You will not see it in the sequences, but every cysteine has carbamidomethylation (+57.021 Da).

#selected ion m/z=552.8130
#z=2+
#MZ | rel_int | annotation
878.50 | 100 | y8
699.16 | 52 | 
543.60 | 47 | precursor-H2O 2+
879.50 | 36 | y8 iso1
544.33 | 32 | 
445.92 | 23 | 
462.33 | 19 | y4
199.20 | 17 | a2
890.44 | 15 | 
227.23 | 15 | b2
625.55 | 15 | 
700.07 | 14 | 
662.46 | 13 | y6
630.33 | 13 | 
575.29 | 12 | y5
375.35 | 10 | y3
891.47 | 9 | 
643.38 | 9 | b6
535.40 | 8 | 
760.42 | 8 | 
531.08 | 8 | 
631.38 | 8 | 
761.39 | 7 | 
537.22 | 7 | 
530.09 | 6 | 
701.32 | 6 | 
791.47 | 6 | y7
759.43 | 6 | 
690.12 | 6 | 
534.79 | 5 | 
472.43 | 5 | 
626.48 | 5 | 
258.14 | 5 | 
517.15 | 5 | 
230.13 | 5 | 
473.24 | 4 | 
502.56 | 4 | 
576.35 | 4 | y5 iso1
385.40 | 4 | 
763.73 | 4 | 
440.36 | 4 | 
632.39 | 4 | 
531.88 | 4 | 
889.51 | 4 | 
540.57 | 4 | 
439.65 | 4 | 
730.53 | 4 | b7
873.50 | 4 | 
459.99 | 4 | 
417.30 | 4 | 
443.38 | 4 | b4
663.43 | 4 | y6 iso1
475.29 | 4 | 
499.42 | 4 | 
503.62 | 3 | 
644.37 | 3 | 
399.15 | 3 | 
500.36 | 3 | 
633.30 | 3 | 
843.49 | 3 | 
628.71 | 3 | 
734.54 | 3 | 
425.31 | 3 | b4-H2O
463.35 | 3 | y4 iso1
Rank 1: LISESISSLR
How sure: 90%
Modifications: none
Formula: C47H85N13O17
Monoisotopic mass: 1103.6186 Da
Intensity explained: 46%
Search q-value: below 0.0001
Observed mass: 1103.611 Da
Stretches of unproven order: S8-R10

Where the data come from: Source species: Magallana gigas. Conditions of this sample: material: gill mitochondria; extract: phosphoprotein-enriched mitochondrial proteins. The digest was prepared with trypsin. MS2 resolution: low (0.5 m/z tolerance).